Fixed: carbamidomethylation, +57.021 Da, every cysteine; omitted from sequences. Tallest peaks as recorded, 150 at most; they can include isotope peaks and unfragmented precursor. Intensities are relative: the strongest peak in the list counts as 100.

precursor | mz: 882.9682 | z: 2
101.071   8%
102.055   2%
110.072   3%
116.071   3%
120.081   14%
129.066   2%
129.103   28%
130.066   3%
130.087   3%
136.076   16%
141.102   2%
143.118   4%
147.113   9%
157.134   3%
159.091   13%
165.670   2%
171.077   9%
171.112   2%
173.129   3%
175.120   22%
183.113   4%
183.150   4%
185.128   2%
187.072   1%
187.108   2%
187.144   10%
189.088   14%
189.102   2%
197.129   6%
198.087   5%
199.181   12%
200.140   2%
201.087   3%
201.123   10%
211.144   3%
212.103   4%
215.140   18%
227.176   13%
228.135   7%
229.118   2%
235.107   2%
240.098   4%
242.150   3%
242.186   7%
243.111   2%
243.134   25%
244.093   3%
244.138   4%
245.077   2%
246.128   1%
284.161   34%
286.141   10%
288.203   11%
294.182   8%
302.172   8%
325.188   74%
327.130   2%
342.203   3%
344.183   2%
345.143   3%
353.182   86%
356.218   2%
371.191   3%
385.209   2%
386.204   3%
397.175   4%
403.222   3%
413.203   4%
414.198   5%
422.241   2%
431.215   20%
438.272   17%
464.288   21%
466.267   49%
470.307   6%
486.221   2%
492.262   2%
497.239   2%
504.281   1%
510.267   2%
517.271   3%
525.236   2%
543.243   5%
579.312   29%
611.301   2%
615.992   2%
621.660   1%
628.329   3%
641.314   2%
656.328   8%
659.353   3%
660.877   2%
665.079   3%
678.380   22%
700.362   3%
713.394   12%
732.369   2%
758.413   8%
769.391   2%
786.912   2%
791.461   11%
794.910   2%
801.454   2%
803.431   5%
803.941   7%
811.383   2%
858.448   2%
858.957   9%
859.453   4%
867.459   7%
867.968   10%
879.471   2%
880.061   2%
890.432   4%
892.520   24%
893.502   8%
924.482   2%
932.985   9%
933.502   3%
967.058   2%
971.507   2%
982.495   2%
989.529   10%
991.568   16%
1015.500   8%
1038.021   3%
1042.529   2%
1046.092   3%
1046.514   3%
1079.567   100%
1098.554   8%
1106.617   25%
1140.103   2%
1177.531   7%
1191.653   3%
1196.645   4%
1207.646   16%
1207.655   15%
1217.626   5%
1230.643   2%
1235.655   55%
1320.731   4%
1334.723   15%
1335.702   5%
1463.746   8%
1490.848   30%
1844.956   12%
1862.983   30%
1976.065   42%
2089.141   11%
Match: STIEVEDVTLVDGLFK
Assignment confidence: 99%
Modified residues: none
Formula: C79H129N17O28
Monoisotopic mass: 1763.9193 Da
Precursor error: +1.4 ppm
Matched intensity: 28%
Protein match: RuvB-like helicase (Tb04.2L9.390, Q581V4)
Organism: Trypanosoma brucei
Observed mass: 1763.922 Da
Residues whose order the peaks leave open: S1-T2, D7-V8, G13-L14
Peaks accounted for: 102.055 Imm-E, 120.081 Imm-F, 129.103 y1-H2O+, 130.087 y1-NH3+, 147.113 y1+, 171.077 b2-H2O+, 189.088 b2+, 284.161 b3-H2O+, 286.141 internal DGL, 294.182 y2+, 302.172 b3+, 342.203 internal IEV, 344.183 internal TIE, 385.209 internal LVDG, 403.222 a4+, 413.203 b4-H2O+, 431.215 b4+, 464.288 y4+, 579.312 y5+, 641.314 b6-H2O+, 659.353 y12-NH3++, 678.380 y6+, 791.461 y7+, 892.520 y8+, 1106.617 y10+, 1235.655 y11+, 1334.723 y12+, 1463.746 y13+

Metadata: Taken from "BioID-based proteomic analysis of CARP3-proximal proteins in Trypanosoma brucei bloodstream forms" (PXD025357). Sample: Trypanosoma brucei. Experimental condition: material: cells; time: bloodstream form. Digestion enzyme: trypsin. The instrument used was Q Exactive. These are deconvoluted peaks, so an ion of higher charge, the precursor included, can appear at its 1+ m/z.